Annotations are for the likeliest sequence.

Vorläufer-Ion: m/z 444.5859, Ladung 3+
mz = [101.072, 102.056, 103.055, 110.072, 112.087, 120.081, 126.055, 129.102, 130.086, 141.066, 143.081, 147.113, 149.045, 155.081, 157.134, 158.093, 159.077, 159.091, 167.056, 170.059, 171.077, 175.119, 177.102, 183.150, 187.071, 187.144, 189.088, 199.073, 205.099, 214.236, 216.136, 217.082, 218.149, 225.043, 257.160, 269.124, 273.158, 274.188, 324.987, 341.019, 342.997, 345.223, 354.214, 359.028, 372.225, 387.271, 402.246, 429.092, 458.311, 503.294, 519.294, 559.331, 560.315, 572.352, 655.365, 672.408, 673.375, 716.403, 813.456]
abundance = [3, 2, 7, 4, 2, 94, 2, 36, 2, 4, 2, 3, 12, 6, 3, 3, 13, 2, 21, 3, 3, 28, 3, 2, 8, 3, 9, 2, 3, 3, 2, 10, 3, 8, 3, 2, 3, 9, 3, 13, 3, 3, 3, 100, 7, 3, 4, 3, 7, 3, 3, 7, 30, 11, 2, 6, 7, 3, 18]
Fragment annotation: 175.119 is y1 +R | 274.188 is y2 +V | 402.246 is y3 +Q | 503.294 is y4 +T | 560.315 is y5 +G | 716.403 is y7 +GV | 813.456 is y8 +P | 205.099 is b2 +FG | 519.294 is b5 +SKV | 673.375 is b7 +PG | 158.093 is y1-NH3 | 257.160 is y2-NH3 | 655.365 is b7-H2O | 177.102 is a2 | 273.158 is GSK internal | 372.225 is GSKV internal | 101.072 is imm. Q | 112.087 is imm. R-NH3 | 120.081 is imm. F
Rank 1: FGSKVPGVGTQVR (prob. 99%)
PTMs: none | Chemical formula: C59H98N18O17 | Cleavages seen: 9 of 12 | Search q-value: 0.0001 | Observed mass: 1330.736 Da

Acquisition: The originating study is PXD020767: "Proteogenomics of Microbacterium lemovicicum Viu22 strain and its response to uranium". Taxonomy: Microbacterium sp. LEw-1055. Sample details: strain: Viu22. The enzyme used for digestion was trypsin. MS used: Q Exactive HF.